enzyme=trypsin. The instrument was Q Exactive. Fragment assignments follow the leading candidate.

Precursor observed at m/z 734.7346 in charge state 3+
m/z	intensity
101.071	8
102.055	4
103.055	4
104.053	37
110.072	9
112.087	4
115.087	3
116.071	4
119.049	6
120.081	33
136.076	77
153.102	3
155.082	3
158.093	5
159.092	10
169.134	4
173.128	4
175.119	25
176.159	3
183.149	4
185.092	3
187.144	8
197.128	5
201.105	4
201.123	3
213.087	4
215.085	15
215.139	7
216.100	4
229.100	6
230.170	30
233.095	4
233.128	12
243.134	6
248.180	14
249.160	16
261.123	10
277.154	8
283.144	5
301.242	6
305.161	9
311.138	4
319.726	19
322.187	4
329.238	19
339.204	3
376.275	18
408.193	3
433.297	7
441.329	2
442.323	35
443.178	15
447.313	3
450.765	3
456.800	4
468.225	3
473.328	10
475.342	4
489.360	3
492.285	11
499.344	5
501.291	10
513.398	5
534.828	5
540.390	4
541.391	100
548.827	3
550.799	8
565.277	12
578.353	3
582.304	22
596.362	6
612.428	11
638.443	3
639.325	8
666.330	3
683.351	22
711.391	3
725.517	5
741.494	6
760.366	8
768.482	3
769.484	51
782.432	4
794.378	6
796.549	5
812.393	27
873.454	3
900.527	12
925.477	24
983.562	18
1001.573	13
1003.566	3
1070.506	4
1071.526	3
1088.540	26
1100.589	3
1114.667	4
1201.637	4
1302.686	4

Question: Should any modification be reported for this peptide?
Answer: Yes, modified as follows: a TMT 6/10/11-plex tag on the N-terminus.

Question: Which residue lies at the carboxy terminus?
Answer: Arginine, i.e. R.

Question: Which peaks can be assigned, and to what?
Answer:
| m/z | ion |
|---|---|
| 175.119 | y1 |
| 322.187 | y2 |
| 582.304 | y4 |
| 683.351 | y5 |
| 812.393 | y6 |
| 925.477 | y7 |
| 1088.540 | y8 |
| 329.238 | b1 |
| 442.323 | b2 |
| 541.391 | b3 |
| 638.443 | b4 |
| 769.484 | b5 |
| 900.527 | b6 |
| 1001.573 | b7 |
| 158.093 | y1-17 |
| 305.161 | y2-17 |
| 468.225 | y3-17 |
| 565.277 | y4-17 |
| 283.144 | y4-17^2 |
| 666.330 | y5-17 |
| 794.378 | y6-18 |
| 983.562 | b7-18 |
| 301.242 | a1 |
| 513.398 | a3 |
| 741.494 | a5 |
| 169.134 | VP-28 internal |
| 187.144 | TL-28 internal |
| 197.128 | VP internal |
| 201.105 | PM-28 internal |
| 215.085 | MT-18 internal |
| 215.139 | TL internal |
| 229.100 | PM internal |
| 233.095 | MT internal |
| 233.128 | PY-28 internal |
| 243.134 | LE internal |
| 249.160 | LY-28 internal |
| 261.123 | PY internal |
| 277.154 | LY internal |
| 311.138 | YF internal |
| 408.193 | PYF internal |
| 102.055 | immonium E |
| 104.053 | immonium M |
| 112.087 | immonium R-17 |
| 120.081 | immonium F |
| 136.076 | immonium Y |
| 230.170 | tag ion |

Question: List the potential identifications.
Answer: [+229.1629]-VIVPMMTLYLETPYFR [near certain, 99%]